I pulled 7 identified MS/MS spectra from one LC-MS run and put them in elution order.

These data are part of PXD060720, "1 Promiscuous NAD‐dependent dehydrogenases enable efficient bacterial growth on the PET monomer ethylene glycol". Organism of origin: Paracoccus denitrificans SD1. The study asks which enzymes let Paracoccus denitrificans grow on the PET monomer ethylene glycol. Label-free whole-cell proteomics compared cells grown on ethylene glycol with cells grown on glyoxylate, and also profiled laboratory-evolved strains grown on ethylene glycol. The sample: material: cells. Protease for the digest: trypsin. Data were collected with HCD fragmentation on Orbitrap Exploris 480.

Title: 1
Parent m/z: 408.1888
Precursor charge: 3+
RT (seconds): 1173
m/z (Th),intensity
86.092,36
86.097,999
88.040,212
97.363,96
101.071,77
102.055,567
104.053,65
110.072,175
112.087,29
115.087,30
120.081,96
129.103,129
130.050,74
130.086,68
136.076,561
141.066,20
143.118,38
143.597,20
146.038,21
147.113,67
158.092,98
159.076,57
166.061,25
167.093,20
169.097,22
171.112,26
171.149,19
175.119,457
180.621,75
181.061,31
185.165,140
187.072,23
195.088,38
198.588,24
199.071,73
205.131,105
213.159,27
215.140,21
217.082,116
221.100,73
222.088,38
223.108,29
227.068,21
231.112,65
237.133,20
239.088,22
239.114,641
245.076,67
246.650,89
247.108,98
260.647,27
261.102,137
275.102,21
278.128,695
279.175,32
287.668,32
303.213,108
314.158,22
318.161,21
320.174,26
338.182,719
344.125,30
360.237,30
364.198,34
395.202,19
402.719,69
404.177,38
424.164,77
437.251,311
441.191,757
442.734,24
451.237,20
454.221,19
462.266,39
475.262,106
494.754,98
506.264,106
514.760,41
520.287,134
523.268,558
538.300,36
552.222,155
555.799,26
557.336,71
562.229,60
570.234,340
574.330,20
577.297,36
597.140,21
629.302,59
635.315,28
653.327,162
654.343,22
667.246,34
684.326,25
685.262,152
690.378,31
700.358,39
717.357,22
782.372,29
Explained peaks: Imm-D = 88.04, Imm-E = 102.06, Imm-H = 110.07, Imm-R-NH3 = 112.09, Imm-Y = 136.08, y1-NH3 = 158.09, y1 = 175.12, int TD-H2O = 199.07, int TD = 217.08, y3²⁺ = 221.10, int DE-H2O = 227.07, int HV = 237.13, b2 = 239.11, int DE = 245.08, b5-H2O²⁺ = 260.65, y2-NH3 = 261.10, y2 = 278.13, b6-H2O²⁺ = 318.16, b3-H2O = 320.17, b3 = 338.18, y3-NH3 = 424.16, b4 = 437.25, y3 = 441.19, b5-H2O = 520.29, b5 = 538.30, y4-H2O = 552.22, y4 = 570.23, b6-H2O = 635.32, b6 = 653.33, y5-H2O = 667.25, y5 = 685.26, b7 = 782.37
Putative IDs:
1. THVVTDEYCR	90%
Precursor neutral mass: 1221.545 Da

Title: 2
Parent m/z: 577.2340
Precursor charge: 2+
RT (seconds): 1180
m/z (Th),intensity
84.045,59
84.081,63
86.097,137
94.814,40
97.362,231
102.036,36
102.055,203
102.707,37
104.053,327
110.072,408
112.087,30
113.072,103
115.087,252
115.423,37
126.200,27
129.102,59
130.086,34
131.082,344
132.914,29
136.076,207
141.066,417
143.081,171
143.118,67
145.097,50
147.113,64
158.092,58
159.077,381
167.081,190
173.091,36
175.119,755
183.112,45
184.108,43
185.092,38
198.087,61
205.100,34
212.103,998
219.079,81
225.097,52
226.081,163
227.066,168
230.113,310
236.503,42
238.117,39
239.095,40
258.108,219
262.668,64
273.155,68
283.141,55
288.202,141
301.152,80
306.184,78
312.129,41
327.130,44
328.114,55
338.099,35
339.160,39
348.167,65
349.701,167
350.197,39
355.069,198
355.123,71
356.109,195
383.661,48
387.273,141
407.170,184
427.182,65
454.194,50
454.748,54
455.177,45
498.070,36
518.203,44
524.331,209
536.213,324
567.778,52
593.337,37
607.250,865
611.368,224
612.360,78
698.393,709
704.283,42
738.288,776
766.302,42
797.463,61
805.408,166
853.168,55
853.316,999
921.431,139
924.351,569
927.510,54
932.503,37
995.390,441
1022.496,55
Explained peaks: Imm-E-H2O = 84.05, Imm-E = 102.06, Imm-M = 104.05, Imm-R-NH3 = 112.09, int AA-CO = 115.09, a2 = 131.08, b2-H2O = 141.07, int AA = 143.08, int TA-CO = 145.10, y1-NH3 = 158.09, b2 = 159.08, int TA = 173.09, y1 = 175.12, b3-H2O = 212.10, b3 = 230.11, int AAD = 258.11, a4 = 273.16, b4-H2O = 283.14, b4 = 301.15, y3 = 407.17, y4-H2O = 518.20, y4 = 536.21, y5 = 607.25, y6 = 738.29, y7 = 853.32, y8 = 924.35, y9 = 995.39
Putative IDs:
1. GTAADMAECER	90%
Precursor neutral mass: 1152.453 Da

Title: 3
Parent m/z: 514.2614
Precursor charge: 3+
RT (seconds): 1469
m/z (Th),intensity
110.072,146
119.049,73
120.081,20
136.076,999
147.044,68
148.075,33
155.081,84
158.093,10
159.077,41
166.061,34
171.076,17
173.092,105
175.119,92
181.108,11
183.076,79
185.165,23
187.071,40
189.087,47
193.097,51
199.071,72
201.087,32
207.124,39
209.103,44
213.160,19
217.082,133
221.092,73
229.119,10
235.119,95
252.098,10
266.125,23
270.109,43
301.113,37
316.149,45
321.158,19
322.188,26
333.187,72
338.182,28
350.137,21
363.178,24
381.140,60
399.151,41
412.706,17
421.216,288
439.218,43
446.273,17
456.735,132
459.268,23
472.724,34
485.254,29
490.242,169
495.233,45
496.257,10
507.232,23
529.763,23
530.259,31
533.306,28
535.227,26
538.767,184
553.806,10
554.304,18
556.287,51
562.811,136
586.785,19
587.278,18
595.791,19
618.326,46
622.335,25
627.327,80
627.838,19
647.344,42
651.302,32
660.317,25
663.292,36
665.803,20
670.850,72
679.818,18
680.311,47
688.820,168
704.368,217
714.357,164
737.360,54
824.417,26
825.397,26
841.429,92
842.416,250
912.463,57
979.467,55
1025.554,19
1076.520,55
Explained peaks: Imm-H = 110.07, y1-NH3 = 158.09, a2 = 173.09, y1 = 175.12, b2-H2O = 183.08, b2 = 201.09, int AHG = 266.13, b3-H2O = 270.11, int SEV = 316.15, int LAH = 322.19, y3 = 333.19, b4-H2O = 399.15, y8-NH3²⁺ = 412.71, y8²⁺ = 421.22, y4 = 446.27, y9²⁺ = 456.74, y5 = 533.31, y11-H2O²⁺ = 553.81, y11-NH3²⁺ = 554.30, y11²⁺ = 562.81, b12-H2O²⁺ = 595.79, y12-H2O²⁺ = 618.33, y12²⁺ = 627.33, y6 = 647.34, y13²⁺ = 670.85, y7 = 704.37, y8 = 841.43, y9 = 912.46, y10 = 1025.55
Putative IDs:
1. EASEVLAHGNSISAR	99%
Precursor neutral mass: 1539.762 Da
Probable second peptide in the scan: YGENPHQSAAFYR [z=3] - b2 = 221.09, y2 = 338.18, b3 = 350.14, y3 = 485.25, y4 = 556.29, y6 = 714.36, y7 = 842.42, y8 = 979.47, y9 = 1076.52

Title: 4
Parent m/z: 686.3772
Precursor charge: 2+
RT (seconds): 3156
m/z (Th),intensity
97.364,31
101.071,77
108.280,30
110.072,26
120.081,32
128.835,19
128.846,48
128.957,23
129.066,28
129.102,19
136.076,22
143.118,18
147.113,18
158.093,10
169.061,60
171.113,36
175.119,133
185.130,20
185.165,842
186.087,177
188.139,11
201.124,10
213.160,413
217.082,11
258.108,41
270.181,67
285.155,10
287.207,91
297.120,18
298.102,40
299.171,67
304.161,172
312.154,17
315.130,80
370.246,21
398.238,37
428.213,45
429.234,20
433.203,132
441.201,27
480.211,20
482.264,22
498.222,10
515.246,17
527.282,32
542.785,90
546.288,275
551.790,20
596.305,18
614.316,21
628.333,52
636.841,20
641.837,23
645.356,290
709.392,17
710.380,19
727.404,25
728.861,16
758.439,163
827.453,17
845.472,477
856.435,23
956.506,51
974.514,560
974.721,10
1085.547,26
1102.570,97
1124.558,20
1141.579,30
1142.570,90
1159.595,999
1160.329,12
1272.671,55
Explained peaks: Imm-Q = 101.07, int LG-CO = 143.12, y1-NH3 = 158.09, int LG = 171.11, y1 = 175.12, a2 = 185.17, int GQ = 186.09, int SL = 201.12, b2 = 213.16, int ES = 217.08, int QE = 258.11, b3 = 270.18, int GQE-H2O = 297.12, int LGQ = 299.17, y2 = 304.16, int GQE = 315.13, a4 = 370.25, b4 = 398.24, int LGQE = 428.21, int ESLV = 429.23, y3 = 433.20, b5 = 527.28, y9-H2O²⁺ = 542.79, y4 = 546.29, y9²⁺ = 551.79, b6-H2O = 596.31, b6 = 614.32, y5-NH3 = 628.33, y11²⁺ = 636.84, y5 = 645.36, b7-H2O = 709.39, b7 = 727.40, y6 = 758.44, y7 = 845.47, y8-H2O = 956.51, y8 = 974.51, y9-NH3 = 1085.55, y9 = 1102.57, y10-H2O = 1141.58, y10-NH3 = 1142.57, y10 = 1159.60, y11 = 1272.67
Putative IDs:
1. VLGQESLVLEER	99%
Precursor neutral mass: 1370.740 Da

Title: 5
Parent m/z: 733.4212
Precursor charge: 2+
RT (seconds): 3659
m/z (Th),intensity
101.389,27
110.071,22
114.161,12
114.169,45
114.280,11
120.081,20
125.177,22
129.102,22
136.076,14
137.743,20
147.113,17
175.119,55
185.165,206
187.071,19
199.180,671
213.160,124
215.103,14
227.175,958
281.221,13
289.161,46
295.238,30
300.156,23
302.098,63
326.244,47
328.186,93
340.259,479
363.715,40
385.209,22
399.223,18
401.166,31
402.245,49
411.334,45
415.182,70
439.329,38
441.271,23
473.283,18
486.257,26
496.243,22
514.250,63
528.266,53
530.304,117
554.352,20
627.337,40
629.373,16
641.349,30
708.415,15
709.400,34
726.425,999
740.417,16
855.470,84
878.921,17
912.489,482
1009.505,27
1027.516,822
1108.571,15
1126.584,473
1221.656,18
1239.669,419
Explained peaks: y1 = 175.12, int LV-CO = 185.17, int GE = 187.07, a2 = 199.18, int LV = 213.16, int VD = 215.10, b2 = 227.18, y2 = 289.16, int DGE = 302.10, int ILV = 326.24, int LVD = 328.19, b3 = 340.26, y7²⁺ = 363.72, int LVDG = 385.21, int VDGE = 401.17, y3 = 402.25, a4 = 411.33, b4 = 439.33, int ILVD = 441.27, y4 = 473.28, y5 = 530.30, b5 = 554.35, y6 = 629.37, y7-NH3 = 709.40, y7 = 726.43, b7 = 740.42, y8 = 855.47, y9 = 912.49, y10-H2O = 1009.51, y10 = 1027.52, y11-H2O = 1108.57, y11 = 1126.58, y12-H2O = 1221.66, y12 = 1239.67
Putative IDs:
1. IILVDGEPVGAINR	99%
Precursor neutral mass: 1464.828 Da

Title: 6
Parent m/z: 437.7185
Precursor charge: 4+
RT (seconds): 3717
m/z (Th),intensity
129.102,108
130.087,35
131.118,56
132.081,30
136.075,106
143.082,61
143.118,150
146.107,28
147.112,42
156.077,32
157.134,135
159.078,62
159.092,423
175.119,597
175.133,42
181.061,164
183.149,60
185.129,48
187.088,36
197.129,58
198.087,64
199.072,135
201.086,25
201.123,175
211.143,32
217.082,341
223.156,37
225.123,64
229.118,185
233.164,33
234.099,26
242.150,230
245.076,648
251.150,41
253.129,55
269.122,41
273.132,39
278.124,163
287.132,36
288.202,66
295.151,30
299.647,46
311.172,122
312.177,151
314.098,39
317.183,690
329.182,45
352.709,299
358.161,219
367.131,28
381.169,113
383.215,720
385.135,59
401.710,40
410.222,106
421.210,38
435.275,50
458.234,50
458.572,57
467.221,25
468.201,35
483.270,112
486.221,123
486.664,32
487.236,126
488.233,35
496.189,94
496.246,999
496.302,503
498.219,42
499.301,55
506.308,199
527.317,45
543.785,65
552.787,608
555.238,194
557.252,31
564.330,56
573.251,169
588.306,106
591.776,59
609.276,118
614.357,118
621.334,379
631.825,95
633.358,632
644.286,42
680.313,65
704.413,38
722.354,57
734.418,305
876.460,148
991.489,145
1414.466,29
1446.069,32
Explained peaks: int AI-CO = 157.13, Imm-W = 159.09, y1 = 175.12, int AI = 185.13, int ID-CO = 201.12, a2 = 217.08, int HI-CO = 223.16, int ID = 229.12, int LQ = 242.15, b2 = 245.08, int HI = 251.15, y2-NH3 = 295.15, int LQS-H2O = 311.17, y2 = 312.18, y5²⁺ = 317.18, int LQS = 329.18, b3 = 358.16, int GWH = 381.17, y3 = 383.22, y6-NH3²⁺ = 401.71, y6²⁺ = 410.22, b4 = 486.22, y8-H2O²⁺ = 487.24, y8²⁺ = 496.25, y4 = 496.30, y9-H2O²⁺ = 543.79, y9²⁺ = 552.79, b5-H2O = 555.24, b5 = 573.25, y10²⁺ = 588.31, y11²⁺ = 631.83, y5 = 633.36, b6 = 644.29, y7 = 876.46, y8 = 991.49
Putative IDs:
1. DELQSAIDGWHIAHR	99%
Precursor neutral mass: 1746.845 Da

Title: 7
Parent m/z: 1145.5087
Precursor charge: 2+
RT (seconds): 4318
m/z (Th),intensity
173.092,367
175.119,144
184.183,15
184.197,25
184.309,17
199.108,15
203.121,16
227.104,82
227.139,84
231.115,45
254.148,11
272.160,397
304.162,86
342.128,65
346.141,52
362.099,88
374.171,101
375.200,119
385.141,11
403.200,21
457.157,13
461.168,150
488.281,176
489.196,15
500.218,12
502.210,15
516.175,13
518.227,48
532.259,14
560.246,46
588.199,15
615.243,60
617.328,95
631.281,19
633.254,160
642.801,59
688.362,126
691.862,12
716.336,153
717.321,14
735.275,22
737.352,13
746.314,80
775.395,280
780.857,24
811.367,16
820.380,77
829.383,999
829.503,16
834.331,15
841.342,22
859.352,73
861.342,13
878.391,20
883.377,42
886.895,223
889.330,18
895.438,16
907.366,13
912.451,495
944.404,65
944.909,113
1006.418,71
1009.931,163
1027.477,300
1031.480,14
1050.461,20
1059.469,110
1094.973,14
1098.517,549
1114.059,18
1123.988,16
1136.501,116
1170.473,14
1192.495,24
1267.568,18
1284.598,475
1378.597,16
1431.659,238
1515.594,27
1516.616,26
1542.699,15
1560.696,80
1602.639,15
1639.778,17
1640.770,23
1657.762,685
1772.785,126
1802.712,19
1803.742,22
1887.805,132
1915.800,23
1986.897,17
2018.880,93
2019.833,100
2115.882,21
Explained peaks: b2 = 173.09, y1 = 175.12, int PE-CO = 199.11, int VM-CO = 203.12, int PE = 227.10, int VM = 231.12, b3-H2O = 254.15, b3 = 272.16, y2 = 304.16, int DPE = 342.13, int VMD = 346.14, int MDD = 362.10, int PEF = 374.17, y3 = 375.20, b4 = 403.20, int DDPE = 457.16, int VMDD = 461.17, y4 = 488.28, int DPEF = 489.20, b5-H2O = 500.22, b5 = 518.23, int PEFW = 560.25, b6-H2O = 615.24, y5 = 617.33, b6 = 633.25, y11²⁺ = 642.80, y6 = 688.36, y12²⁺ = 716.34, int PEFWAD = 746.31, y7 = 775.40, y13²⁺ = 780.86, y14-H2O²⁺ = 820.38, y14²⁺ = 829.38, b8-H2O = 841.34, b8 = 859.35, y15-NH3²⁺ = 878.39, y15²⁺ = 886.90, y8 = 912.45, y16²⁺ = 944.40, y16²⁺+i = 944.91, b9 = 1006.42, y17²⁺ = 1009.93, y9 = 1027.48, y18-H2O²⁺ = 1050.46, y18²⁺ = 1059.47, y19²⁺ = 1094.97, y10 = 1098.52, parent-H2O²⁺ = 1136.50, b10 = 1192.50, y11-NH3 = 1267.57, y11 = 1284.60, y12 = 1431.66, y13-H2O = 1542.70, y13 = 1560.70, b14 = 1602.64, y14 = 1657.76, y15 = 1772.79, y16 = 1887.81, b17 = 1915.80, b19 = 2115.88
Putative IDs:
1. TAVMDDPEFWADHSAELAER	99%
Precursor neutral mass: 2289.003 Da